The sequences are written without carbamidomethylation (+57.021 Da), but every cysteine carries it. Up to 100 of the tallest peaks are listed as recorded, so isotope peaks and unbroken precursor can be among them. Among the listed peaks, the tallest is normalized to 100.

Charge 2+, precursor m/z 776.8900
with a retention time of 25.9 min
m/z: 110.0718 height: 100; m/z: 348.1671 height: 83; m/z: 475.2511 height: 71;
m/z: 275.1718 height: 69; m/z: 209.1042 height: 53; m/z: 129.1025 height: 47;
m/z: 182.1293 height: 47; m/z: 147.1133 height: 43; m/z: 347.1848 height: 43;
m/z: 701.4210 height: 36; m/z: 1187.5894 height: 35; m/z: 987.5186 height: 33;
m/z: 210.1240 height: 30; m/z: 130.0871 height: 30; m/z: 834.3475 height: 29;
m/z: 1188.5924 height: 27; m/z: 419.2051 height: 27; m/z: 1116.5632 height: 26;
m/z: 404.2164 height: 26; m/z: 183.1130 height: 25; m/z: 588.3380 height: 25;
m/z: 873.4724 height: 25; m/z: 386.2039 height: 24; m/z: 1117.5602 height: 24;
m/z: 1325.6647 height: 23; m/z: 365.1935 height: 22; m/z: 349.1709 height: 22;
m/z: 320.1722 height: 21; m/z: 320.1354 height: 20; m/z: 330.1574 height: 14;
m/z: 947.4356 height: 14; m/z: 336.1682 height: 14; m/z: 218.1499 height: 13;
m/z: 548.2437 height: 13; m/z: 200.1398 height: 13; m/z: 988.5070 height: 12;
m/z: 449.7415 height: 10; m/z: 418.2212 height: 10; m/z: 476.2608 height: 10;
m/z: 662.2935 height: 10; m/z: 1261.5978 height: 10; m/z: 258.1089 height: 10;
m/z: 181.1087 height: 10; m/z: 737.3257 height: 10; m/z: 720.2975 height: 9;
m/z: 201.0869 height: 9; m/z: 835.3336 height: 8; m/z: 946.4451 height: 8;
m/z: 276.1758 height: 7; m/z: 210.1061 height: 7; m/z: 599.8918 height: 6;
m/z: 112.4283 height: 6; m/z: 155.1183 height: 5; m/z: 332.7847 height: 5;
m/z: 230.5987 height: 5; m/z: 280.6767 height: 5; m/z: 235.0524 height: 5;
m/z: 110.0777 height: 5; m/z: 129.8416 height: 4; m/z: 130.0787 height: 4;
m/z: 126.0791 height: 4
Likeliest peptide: QVHAENGDLIAEGAK picked at isotope +1 - high, 90%
PTMs: none
Monoisotopic mass: 1550.7689 Da
Matched intensity: 79%
Taxon: Homo sapiens
Peak identities:
imm. H	110.07
y1-H2O	129.10
y1-NH3	130.09
y1	147.11
HA-CO internal	181.11
a2	200.14
AE internal	201.09
HA internal	209.10
HA internal M+1	210.11
b2-H2O	210.12
y2	218.15
AEG internal	258.11
y3	275.17
y3 M+1	276.18
b3-H2O	347.18
b3-NH3	348.17
b3-NH3 M+1	349.17
b3	365.19
y4-H2O	386.20
y4	404.22
b4-H2O	418.22
b4-NH3	419.21
y5	475.25
b5-NH3	548.24
y6	588.34
b6-NH3	662.29
y7	701.42
b8-NH3	834.35
y9	873.47
b9-H2O	946.45
b9-NH3	947.44
y10	987.52
y11	1116.56
y11 M+1	1117.56
y12	1187.59
y12 M+1	1188.59

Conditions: The biological material was derived from Homo sapiens. Fragmentation = HCD.